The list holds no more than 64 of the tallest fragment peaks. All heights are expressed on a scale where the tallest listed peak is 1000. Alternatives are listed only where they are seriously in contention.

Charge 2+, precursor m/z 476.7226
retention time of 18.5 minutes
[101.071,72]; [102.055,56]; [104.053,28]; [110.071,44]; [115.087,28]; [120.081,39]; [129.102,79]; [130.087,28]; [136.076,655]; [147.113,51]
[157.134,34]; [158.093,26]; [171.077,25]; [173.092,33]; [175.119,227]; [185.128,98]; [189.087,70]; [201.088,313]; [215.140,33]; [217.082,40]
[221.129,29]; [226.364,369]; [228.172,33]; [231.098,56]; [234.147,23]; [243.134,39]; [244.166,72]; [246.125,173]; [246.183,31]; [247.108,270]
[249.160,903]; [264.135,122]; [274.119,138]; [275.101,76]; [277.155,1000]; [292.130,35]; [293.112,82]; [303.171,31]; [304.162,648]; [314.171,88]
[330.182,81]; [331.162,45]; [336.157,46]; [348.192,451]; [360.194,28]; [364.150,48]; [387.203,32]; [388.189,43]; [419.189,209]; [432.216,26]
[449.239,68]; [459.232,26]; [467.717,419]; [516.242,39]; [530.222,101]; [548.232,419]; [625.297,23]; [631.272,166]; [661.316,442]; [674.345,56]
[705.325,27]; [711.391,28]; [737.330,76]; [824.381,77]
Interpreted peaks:
* 175.119 = y1
* 304.162 = y2
* 419.189 = y3
* 548.232 = y4
* 661.316 = y5
* 331.162 = y5^2+
* 824.381 = y6
* 292.130 = b2
* 158.093 = y1-NH3
* 530.222 = y4-H2O
* 274.119 = b2-H2O
* 275.101 = b2-NH3
* 387.203 = b3-H2O
* 388.189 = b3-NH3
* 516.242 = b4-H2O
* 631.272 = b5-H2O
* 101.071 = a1
* 264.135 = a2
* 467.717 = prec-H2O^2+
* 215.140 = int LE-CO
* 243.134 = int LE
* 249.160 = int YL-CO
* 277.155 = int YL
* 102.055 = imm. E
* 136.076 = imm. Y
First choice: QYLEDER
Posterior probability: 99%
Bond coverage: 6 of 6 | Protein's organism: Homo sapiens | Order taken from the database: none

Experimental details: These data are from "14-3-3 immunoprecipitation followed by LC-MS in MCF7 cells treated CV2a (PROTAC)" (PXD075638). The biological source of the sample is Homo sapiens. Digest: trypsin. These are HCD spectra acquired on Orbitrap Exploris 480.